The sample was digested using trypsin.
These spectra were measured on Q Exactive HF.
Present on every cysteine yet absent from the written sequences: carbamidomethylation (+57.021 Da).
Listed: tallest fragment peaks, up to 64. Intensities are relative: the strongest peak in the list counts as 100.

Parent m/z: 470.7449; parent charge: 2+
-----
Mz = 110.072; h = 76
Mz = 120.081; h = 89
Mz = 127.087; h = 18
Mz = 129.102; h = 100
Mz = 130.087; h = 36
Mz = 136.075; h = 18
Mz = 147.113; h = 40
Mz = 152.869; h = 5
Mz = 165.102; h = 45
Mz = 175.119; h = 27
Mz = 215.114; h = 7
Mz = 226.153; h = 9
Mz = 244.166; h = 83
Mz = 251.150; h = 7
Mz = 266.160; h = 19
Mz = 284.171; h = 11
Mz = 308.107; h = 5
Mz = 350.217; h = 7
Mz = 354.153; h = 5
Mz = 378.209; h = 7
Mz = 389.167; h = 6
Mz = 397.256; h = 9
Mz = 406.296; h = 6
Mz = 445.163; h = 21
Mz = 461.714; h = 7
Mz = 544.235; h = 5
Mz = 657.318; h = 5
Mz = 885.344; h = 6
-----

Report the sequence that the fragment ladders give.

For the precursor at m/z 470.7449 in charge state 2+, the neutral mass is 939.475 Da.

y series (read from the C-terminus; start 19.018, water plus a proton):
y1 147.113: +128.095 = K
y2 284.171: +137.058 = H
y3 397.256: +113.085 = L/I
Gap from the last y ion to MH+: 543.23 = an unassigned stretch

The b series is read from the N-terminus and starts from a proton (1.007):
b2 308.107: +307.100 = a mass that would fit C(+57.02) + F
b3 445.163: +137.056 = H
b4 544.235: +99.072 = V
b5 657.318: +113.083 = L/I
Spacing between the final b ion and MH+ minus water: 265.15 = a mass that would fit H + K

Result: [307.100]HVLHK, incomplete where a mass is shown. Leu and Ile weigh the same, so both are written L.

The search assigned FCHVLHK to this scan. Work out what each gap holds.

307.100 Da is FC(cam), whose residues add up to 307.099.
Total: 939.475 Da calculated, 939.475 Da from the precursor.

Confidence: 99%
Identified fragments: Imm-H (110.072); Imm-F (120.081); y1-H2O (129.102); y1-NH3 (130.087); y1 (147.113); int LH (251.150); y2-H2O (266.160); y2 (284.171); b2 (308.107); int HVL (350.217); y3 (397.256); b3 (445.163); b4 (544.235); b5 (657.318)